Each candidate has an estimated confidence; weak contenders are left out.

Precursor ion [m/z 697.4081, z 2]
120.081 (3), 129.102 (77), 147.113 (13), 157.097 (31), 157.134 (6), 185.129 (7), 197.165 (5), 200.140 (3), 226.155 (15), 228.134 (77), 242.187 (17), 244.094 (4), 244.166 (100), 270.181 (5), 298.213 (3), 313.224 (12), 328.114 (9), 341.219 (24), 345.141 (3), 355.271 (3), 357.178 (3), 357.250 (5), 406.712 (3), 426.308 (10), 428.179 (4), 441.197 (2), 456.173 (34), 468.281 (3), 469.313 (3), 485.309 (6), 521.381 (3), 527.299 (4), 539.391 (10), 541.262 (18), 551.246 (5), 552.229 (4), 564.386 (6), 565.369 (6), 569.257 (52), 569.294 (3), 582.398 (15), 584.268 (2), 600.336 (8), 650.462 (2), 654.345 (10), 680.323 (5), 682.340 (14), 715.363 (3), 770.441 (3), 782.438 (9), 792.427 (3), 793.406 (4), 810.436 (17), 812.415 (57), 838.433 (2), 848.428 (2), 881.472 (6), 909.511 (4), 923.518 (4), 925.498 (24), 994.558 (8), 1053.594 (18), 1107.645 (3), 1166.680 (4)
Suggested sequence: [Carbamyl]-LAIKLPDDQIPK (99%)
Mods: carbamylation on the N-terminus
Formula: C63H108N16O19
Calculated mass: 1392.7977 Da
Explained intensity: 81%
Cleavages seen: 11 of 11
Protein: ATP-dependent 6-phosphofructokinase, platelet type (PFKP, Q01813)
Residues: 397-408
Taxon: Homo sapiens
Order taken from the database: none
Fragment matches:
120.081 3 ?
129.102 77 a1
147.113 13 y1
157.097 31 b1
157.134 6 internal AI-CO
185.129 7 internal AI
197.165 5 ?
200.140 3 a2
226.155 15 y2-H2O
228.134 77 b2
242.187 17 internal IK
244.094 4 internal DQ
244.166 100 y2
270.181 5 ?
298.213 3 ?
313.224 12 a3
328.114 9 internal PDD
341.219 24 b3
345.141 3 ?
355.271 3 internal IKL
357.178 3 internal DQI
357.250 5 y3
406.712 3 y7++
426.308 10 internal AIKL
428.179 4 ?
441.197 2 internal LPDD
456.173 34 internal PDDQ
468.281 3 y4-NH3
469.313 3 b4
485.309 6 y4
521.381 3 ?
527.299 4 y9++
539.391 10 ?
541.262 18 ?
551.246 5 ?
552.229 4 ?
564.386 6 b5-H2O
565.369 6 b5-NH3
569.257 52 internal PDDQI
569.294 3 ?
582.398 15 b5
584.268 2 ?
600.336 8 y5
650.462 2 ?
654.345 10 ?
680.323 5 ?
682.340 14 ?
715.363 3 y6
770.441 3 ?
782.438 9 ?
792.427 3 ?
793.406 4 ?
810.436 17 ?
812.415 57 y7
838.433 2 ?
848.428 2 ?
881.472 6 ?
909.511 4 b8
923.518 4 ?
925.498 24 y8
994.558 8 ?
1053.594 18 y9
1107.645 3 ?
1166.680 4 y10

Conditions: The sample material stems from Homo sapiens. Conditions of this sample: clinical group: histologically normal; time: fetal; material: heart; extract: basic reversed-phase peptide fractionation; method: basic reversed-phase fractionation, LTQ Orbitrap Elite; fraction: 08. Digestion: trypsin. Fragmentation was carried out by HCD.